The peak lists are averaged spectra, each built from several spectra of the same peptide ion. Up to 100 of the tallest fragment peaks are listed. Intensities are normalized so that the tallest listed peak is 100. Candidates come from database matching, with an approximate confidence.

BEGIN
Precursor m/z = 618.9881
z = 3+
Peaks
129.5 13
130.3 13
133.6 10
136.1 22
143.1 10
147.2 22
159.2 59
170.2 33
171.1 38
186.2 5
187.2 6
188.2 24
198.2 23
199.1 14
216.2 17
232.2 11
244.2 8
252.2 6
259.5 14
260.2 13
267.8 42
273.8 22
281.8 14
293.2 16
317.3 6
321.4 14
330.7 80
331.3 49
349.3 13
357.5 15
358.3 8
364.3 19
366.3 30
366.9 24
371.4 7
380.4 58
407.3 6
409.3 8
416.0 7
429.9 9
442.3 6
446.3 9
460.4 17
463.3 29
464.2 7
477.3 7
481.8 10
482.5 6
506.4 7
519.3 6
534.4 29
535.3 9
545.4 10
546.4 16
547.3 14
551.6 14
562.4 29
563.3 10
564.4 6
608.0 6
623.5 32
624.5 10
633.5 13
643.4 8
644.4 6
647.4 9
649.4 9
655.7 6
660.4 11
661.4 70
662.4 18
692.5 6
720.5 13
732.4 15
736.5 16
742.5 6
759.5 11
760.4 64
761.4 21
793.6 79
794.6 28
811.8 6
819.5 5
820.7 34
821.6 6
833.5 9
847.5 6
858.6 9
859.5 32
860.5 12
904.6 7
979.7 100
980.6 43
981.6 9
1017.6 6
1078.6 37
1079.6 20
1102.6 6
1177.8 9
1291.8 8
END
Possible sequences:
- QSPGGHNVVWGLYEAIK (99%)
PTMs: none; Calculated monoisotopic mass: 1853.9424 Da; Explained intensity: 49%; Backbone bonds with an ion: 12 of 16
Peak annotations:
979.7 → y8
793.6 → y7
661.4 → b7-NH3
159.2 → imm(W)
380.4 → b8-H2O^2
331.3 → y3
980.6 → y8+i
1078.6 → y9
820.7 → y15^2
623.5 → y5
794.6 → y7+i
188.2 → a2
198.2 → b2-H2O
147.2 → y1
136.1 → imm(Y)
1079.6 → y9+i
662.4 → b7-NH3+i
216.2 → b2
460.4 → y4
546.4 → b6-H2O
736.5 → y6
551.6 → b11-H2O^2
260.2 → y2
759.5 → b8-H2O
660.4 → b7-H2O
624.5 → y5+i
858.6 → b9-H2O
1177.8 → y10
429.9 → b9-H2O^2
409.3 → b5-H2O
1291.8 → y11
608.0 → b12-H2O^2
442.3 → y4-H2O
1102.6 → b11-NH3
564.4 → b6

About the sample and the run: Species sampled: Zea mays. The fragments were produced by HCD. Fragment tolerance: 0.5 m/z.